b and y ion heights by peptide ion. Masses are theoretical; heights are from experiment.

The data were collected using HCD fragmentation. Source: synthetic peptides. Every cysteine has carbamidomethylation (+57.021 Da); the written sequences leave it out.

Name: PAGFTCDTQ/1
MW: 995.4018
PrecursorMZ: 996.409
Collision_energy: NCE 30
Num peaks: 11
147.076 18 y1
169.097 22 b2
226.119 78 b3
248.124 35 y2
373.187 64 b4
474.235 44 b5
523.182 41 y4
624.229 46 y5
634.265 34 b6
749.292 100 b7
850.340 19 b8

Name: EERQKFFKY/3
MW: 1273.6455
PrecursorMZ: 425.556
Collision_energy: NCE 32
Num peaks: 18
182.081 100 y1
259.092 2 b2
302.660 9 y4 2+
310.176 64 y2
366.708 3 y5 2+
409.711 27 b6 2+
415.194 26 b3
457.245 34 y3
483.246 20 b7 2+
508.787 11 y7 2+
543.252 19 b4
547.293 67 b8 2+
573.309 11 y8 2+
604.313 23 y4
671.347 33 b5
732.408 3 y5
818.416 17 b6
965.484 18 b7

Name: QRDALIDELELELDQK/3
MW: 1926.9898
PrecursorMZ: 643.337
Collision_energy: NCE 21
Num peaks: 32
147.113 13 y1
275.171 13 y2
316.666 1 y5 2+
349.203 7 b6 2+
373.208 7 y6 2+
390.198 42 y3
406.717 17 b7 2+
437.729 7 y7 2+
471.231 75 b4
494.271 14 y8 2+
503.282 39 y4
527.780 38 b9 2+
558.793 2 y9 2+
584.315 30 b5
592.301 100 b10 2+
616.306 6 y10 2+
632.325 69 y5
648.843 30 b11 2+
697.399 33 b6
713.365 48 b12 2+
745.409 84 y6
769.907 15 b13 2+
812.426 19 b7
827.420 13 b14 2+
874.452 96 y7
891.449 9 b15 2+
941.469 66 b8
987.536 21 y8
1054.553 14 b9
1116.578 6 y9
1183.595 17 b10
1231.605 11 y10

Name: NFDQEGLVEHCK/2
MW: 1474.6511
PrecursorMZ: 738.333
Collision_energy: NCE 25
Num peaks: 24
147.113 9 y1
262.119 76 b2
307.143 43 y2
377.146 29 b3
444.202 50 y3
486.234 2 y8 2+
505.204 17 b4
550.264 25 y9 2+
573.245 60 y4
607.777 68 y10 2+
634.247 28 b5
672.313 59 y5
681.311 51 y11 2+
691.268 7 b6
785.397 14 y6
804.352 14 b7
842.419 100 y7
903.421 12 b8
971.461 55 y8
1032.463 7 b9
1099.520 33 y9
1169.522 14 b10
1214.547 79 y10
1329.553 5 b11

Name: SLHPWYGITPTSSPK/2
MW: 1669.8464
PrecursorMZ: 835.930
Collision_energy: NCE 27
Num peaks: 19
147.113 1 y1
244.166 11 y2
331.198 3 y3
338.182 94 b3
435.235 1 b4
616.330 13 y6
621.314 5 b5
667.343 18 y12 2+
717.378 8 y7
735.872 28 y13 2+
784.378 7 b6
830.462 2 y8
887.483 15 y9
954.483 3 b8
1050.547 12 y10
1055.531 4 b9
1236.626 10 y11
1333.679 100 y12
1427.695 3 b13

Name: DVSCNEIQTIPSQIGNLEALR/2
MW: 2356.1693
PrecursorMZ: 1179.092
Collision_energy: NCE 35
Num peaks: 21
175.119 11 y1
215.103 5 b2
288.203 4 y2
302.135 3 b3
359.240 13 y3
462.165 2 b4
488.283 6 y4
576.208 4 b5
601.367 4 y5
705.251 25 b6
715.410 2 y6
772.431 16 y7
818.335 9 b7
885.515 6 y8
946.393 2 b8
1047.441 2 b9
1100.606 3 y10
1197.659 100 y11
1310.743 7 y12
1411.790 5 y13
1539.849 2 y14

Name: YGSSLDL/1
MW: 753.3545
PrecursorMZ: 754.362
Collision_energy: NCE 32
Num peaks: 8
132.102 8 y1
221.092 100 b2
247.129 61 y2
308.124 66 b3
360.213 10 y3
395.156 32 b4
508.240 18 b5
623.267 34 b6

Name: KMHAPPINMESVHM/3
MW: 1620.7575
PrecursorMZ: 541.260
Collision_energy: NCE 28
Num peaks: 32
150.058 5 y1
234.623 2 b4 2+
260.143 2 b2
283.149 32 b5 2+
287.117 40 y2
331.676 100 b6 2+
367.154 8 y6 2+
386.186 4 y3
388.218 46 b7 2+
397.202 8 b3
424.175 7 y7 2+
445.239 39 b8 2+
468.239 29 b4
473.218 22 y4
510.760 13 b9 2+
529.244 5 y9 2+
565.292 12 b5
575.281 5 b10 2+
577.770 33 y10 2+
602.260 37 y5
613.289 2 y11 2+
618.797 5 b11 2+
668.331 3 b12 2+
681.818 2 y12 2+
733.301 34 y6
736.860 2 b13 2+
775.428 19 b7
847.344 60 y7
889.471 11 b8
960.428 5 y8
1057.480 4 y9
1154.533 1 y10

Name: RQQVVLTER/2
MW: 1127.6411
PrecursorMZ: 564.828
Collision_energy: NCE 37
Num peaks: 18
175.119 100 y1
256.651 7 b4 2+
285.167 3 b2
304.162 5 y2
306.185 5 b5 2+
405.209 8 y3
413.226 7 b3
477.772 3 b8 2+
512.294 22 b4
518.293 12 y4
611.362 35 b5
617.362 15 y5
716.430 15 y6
724.446 28 b6
825.494 13 b7
844.489 25 y7
954.537 33 b8
972.547 40 y8

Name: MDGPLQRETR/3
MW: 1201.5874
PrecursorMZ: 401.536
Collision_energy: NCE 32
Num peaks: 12
175.119 14 y1
247.075 5 b2
276.167 26 y2
345.188 2 y5 2+
401.730 4 y6 2+
405.209 3 y3
450.257 8 y7 2+
478.767 100 y8 2+
514.745 1 b9 2+
536.281 38 y9 2+
561.310 2 y4
802.453 1 y6

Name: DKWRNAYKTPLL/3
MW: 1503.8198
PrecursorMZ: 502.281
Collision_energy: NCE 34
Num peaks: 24
132.102 100 y1
244.129 21 b2
245.186 32 y2
293.658 10 b4 2+
342.239 55 y3
350.680 10 b5 2+
386.198 9 b6 2+
430.208 8 b3
467.730 8 b7 2+
531.778 33 b8 2+
538.317 8 y9 2+
571.381 7 y5
582.301 70 b9 2+
586.310 6 b4
630.828 19 b10 2+
631.356 61 y10 2+
687.370 16 b11 2+
695.404 2 y11 2+
700.353 5 b5
734.445 4 y6
771.390 6 b6
934.453 16 b7
1062.548 9 b8
1163.596 2 b9